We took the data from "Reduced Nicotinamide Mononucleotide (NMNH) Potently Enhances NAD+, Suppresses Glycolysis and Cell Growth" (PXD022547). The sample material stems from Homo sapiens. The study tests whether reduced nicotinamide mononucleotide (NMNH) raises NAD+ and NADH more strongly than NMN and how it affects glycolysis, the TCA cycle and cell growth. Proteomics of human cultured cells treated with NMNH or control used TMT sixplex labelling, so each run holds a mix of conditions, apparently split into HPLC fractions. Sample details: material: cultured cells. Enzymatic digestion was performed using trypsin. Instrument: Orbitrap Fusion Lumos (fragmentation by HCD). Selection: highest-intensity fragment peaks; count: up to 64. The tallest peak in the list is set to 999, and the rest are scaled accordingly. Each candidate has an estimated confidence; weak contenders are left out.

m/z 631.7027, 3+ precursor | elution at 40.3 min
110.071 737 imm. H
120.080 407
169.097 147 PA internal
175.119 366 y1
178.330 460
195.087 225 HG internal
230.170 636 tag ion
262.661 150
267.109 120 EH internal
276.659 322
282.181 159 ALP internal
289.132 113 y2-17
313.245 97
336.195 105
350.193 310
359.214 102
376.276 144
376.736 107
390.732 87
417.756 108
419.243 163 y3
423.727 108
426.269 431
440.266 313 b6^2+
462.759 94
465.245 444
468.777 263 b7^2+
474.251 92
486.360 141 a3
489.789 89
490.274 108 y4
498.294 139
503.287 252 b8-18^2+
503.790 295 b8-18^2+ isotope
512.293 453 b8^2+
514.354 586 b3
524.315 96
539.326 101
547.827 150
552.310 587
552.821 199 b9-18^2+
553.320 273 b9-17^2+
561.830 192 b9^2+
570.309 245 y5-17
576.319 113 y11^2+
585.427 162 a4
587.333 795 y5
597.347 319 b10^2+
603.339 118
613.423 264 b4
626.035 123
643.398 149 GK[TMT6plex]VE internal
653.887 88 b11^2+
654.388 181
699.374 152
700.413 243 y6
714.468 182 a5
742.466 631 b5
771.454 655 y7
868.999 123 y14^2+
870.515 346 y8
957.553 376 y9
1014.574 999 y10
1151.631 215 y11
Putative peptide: VGK[TMT6plex]VEHGSVALPAIMR (0.99)
Theoretical neutral mass: 1892.0869 Da
Precursor mass error: -0.3 ppm
Intensity explained: 69%
Cleavages seen: 13 of 15
Source protein: Talin-1 (TLN1, Q9Y490)
Residues: 439-454
Order not fixed by the main ion series: V1-G2, I14-M15